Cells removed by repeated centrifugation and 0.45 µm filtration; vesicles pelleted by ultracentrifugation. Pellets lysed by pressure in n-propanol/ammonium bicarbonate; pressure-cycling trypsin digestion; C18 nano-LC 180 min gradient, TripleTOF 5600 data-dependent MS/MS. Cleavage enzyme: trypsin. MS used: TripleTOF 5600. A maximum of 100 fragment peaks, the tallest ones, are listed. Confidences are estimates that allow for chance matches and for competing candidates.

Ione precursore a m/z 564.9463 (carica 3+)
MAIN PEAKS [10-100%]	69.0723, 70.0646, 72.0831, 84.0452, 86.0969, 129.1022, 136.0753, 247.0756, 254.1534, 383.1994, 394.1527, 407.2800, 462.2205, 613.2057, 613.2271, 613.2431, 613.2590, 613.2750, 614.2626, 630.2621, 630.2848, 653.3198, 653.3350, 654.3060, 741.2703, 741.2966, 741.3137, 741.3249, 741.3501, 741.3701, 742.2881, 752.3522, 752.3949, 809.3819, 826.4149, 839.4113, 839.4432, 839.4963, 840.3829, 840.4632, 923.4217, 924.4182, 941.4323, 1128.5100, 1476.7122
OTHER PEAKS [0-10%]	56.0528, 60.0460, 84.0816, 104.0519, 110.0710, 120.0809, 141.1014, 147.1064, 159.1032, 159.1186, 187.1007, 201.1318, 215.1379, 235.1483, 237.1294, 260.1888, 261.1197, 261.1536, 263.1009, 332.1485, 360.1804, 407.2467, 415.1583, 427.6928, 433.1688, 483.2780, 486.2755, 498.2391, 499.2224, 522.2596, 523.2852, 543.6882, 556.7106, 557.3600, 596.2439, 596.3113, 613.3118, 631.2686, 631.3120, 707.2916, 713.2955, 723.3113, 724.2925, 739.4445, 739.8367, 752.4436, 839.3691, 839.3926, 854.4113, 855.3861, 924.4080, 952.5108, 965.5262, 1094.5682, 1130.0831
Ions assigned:
260.1888  y2 +IK
407.2800  y3 +F
653.3350  y5 +MD
752.3949  y6 +V
839.4432  y7 +S
952.5108  y8 +I
254.1534  b2 +RP
383.1994  b3 +E
498.2391  b4 +D
613.2590  b5 +D
741.3137  b6 +Q
854.4113  b7 +I
427.6928  b7^2
941.4323  b8 +S
129.1022  y1-H2O
237.1294  b2-NH3
596.2439  b5-NH3
723.3113  b6-H2O
724.2925  b6-NH3
923.4217  b8-H2O
924.4080  b8-NH3
462.2205  b8-H2O^2
826.4149  a7
433.1688  int SVMD
60.0460  immonium S
70.0646  immonium P
72.0831  immonium V
84.0452  immonium E-H2O
84.0816  immonium K-NH3
86.0969  immonium L/I
104.0519  immonium M
120.0809  immonium F
924.4182  b8-H2O+i
Peptide candidates:
- RPEDDQISVMDFIK, probability 99%
Elemental formula: C73H117N19O25S
Protein match: Iron-regulated ABC transporter ATPase subunit SufC (Lreu_0891, A5VJY0)
Location: 115-128
Protein's organism: Limosilactobacillus reuteri
Measured neutral mass: 1691.817 Da
Order not fixed by the main ion series: R1-P2, M10-D11, I13-K14